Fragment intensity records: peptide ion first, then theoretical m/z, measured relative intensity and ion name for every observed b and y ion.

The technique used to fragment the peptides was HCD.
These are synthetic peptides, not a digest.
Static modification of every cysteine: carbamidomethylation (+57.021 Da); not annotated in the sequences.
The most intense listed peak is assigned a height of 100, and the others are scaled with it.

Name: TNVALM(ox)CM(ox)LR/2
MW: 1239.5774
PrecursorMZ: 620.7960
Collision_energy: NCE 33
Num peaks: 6
175.119 100 y1+
216.098 24 b2+
288.203 11 y2+
315.166 7 b3+
386.203 6 b4+
463.716 55 y7++

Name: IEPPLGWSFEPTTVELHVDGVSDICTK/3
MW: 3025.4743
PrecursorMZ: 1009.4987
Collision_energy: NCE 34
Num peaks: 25
147.113 37 y1+
243.134 35 b2+
248.160 40 y2+
408.191 79 y3+
521.275 68 y4+
615.793 40 y11++
636.302 10 y5+
723.334 33 y6+
786.390 11 y14++
822.403 6 y7+
879.424 62 y8+
935.964 32 y17++
994.451 100 y9+
1000.486 9 y18++
1074.020 11 y19++
1093.519 90 y10+
1117.536 16 y20++
1230.578 72 y11+
1239.086 11 y22++
1343.662 17 y12+
1392.681 11 y25++
1472.705 11 y13+
1554.784 41 b14+
1571.773 10 y14+
1870.922 21 y17+

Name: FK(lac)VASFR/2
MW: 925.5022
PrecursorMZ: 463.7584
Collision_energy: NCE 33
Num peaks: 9
175.119 20 y1+
322.187 5 y2+
348.192 19 b2+
390.224 1 y6++
409.219 8 y3+
447.260 1 b3+
480.257 42 y4+
579.325 100 y5+
779.441 26 y6+

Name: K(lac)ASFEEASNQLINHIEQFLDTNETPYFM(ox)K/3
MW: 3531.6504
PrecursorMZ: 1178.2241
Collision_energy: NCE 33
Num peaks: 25
147.113 10 y1+
272.160 97 b2+
294.148 35 y2+
359.193 100 b3+
441.217 32 y3+
506.261 5 b4+
604.280 8 y4+
635.304 10 b5+
701.333 89 y5+
764.346 6 b6+
802.380 16 y6+
835.383 5 b7+
922.415 2 b8+
931.423 6 y7+
1014.972 3 y16++
1045.466 5 y8+
1128.536 3 y18++
1146.514 16 y9+
1164.517 3 b10+
1261.541 12 y10+
1349.645 5 y22++
1374.625 8 y11+
1521.693 4 y12+
1754.871 3 b15+
1778.794 4 y14+

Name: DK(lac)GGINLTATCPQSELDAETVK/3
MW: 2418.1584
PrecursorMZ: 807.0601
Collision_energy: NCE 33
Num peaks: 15
147.113 31 y1+
316.150 29 b2+
347.229 9 y3+
373.172 63 b3+
430.193 10 b4+
436.230 21 b8++
547.309 15 y5+
608.806 33 y11++
657.320 14 b6+
662.336 18 y6+
770.404 20 b7+
871.452 14 b8+
904.462 10 y8+
991.494 45 y9+
1216.606 100 y11+

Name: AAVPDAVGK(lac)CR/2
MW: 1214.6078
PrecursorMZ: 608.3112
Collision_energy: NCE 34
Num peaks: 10
143.081 99 b2+
175.119 100 y1+
242.150 65 b3+
339.203 5 b4+
454.230 6 b5+
525.267 14 b6+
537.274 52 y9++
592.287 37 y4+
881.473 2 b9+
1073.541 82 y9+

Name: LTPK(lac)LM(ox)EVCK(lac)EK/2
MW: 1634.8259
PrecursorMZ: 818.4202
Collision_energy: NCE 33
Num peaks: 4
147.113 100 y1+
215.139 55 b2+
276.155 40 y2+
476.271 59 y3+

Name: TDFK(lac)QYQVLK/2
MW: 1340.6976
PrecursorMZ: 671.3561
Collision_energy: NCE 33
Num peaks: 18
147.113 58 y1+
217.082 64 b2+
260.197 48 y2+
359.265 31 y3+
364.150 9 b3+
487.324 24 y4+
489.785 14 y7++
563.319 14 y8++
564.266 12 b4+
650.387 70 y5+
692.325 8 b5+
778.446 100 y6+
855.388 6 b6+
978.562 77 y7+
983.447 3 b7+
1082.515 4 b8+
1125.630 41 y8+
1240.657 8 y9+

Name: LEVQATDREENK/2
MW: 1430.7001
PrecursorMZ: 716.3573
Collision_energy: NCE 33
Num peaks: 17
147.113 19 y1+
243.134 100 b2+
261.156 24 y2+
342.202 15 b3+
541.298 2 b5+
545.760 18 y9++
595.294 54 y10++
659.815 17 y11++
675.342 18 y5+
790.369 11 y6+
891.417 40 y7+
962.454 68 y8+
1042.516 3 b9+
1090.512 45 y9+
1171.559 18 b10+
1189.581 41 y10+
1285.602 10 b11+